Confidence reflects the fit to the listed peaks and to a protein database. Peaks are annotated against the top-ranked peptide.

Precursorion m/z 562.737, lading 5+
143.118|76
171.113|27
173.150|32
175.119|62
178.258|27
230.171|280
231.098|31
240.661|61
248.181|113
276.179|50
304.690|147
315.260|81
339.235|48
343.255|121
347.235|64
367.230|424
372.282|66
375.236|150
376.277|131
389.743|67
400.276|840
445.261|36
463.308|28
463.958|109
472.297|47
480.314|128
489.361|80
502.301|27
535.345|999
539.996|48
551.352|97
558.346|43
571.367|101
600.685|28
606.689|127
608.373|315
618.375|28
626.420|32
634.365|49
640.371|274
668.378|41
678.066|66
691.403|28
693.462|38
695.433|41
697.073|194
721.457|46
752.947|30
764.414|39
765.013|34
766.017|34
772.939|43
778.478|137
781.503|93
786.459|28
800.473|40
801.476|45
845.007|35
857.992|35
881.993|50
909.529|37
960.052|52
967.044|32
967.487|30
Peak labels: 175.119 = y1, 375.236 = y3, 695.433 = y8^2, 463.958 = y8^3, 752.947 = y9^2, 502.301 = y9^3, 539.996 = y10^3, 845.007 = y11^2, 909.529 = y12^2, 606.689 = y12^3, 960.052 = y13^2, 640.371 = y13^3, 678.066 = y14^3, 697.073 = y15^3, 367.230 = b1, 480.314 = b2, 240.661 = b2^2, 551.352 = b3, 276.179 = b3^2, 608.373 = b4, 304.690 = b4^2, 721.457 = b5, 778.478 = b6, 389.743 = b6^2, 339.235 = a1, 693.462 = a5, 143.118 = internal-GL-CO, 171.113 = internal-GL, 231.098 = internal-TE, 230.171 = whole tag
Peptide matches: {"[TMT6plex]-HLAGLGLTEAIDK[TMT6plex]NK[TMT6plex]ADLSR": "firm, 99%"}
PTMs: a TMT 6/10/11-plex tag on the N-terminus, a TMT 6/10/11-plex tag on K13 and a TMT 6/10/11-plex tag on K15 | Share of listed intensity explained: 48% | Bonds covered: 14 of 19 | Observed mass: 2808.649 Da

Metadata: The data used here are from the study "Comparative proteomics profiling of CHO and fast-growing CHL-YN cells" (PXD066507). The material is from Cricetulus griseus. Digested with trypsin. Instrument = Orbitrap Fusion Lumos; fragmentation = HCD.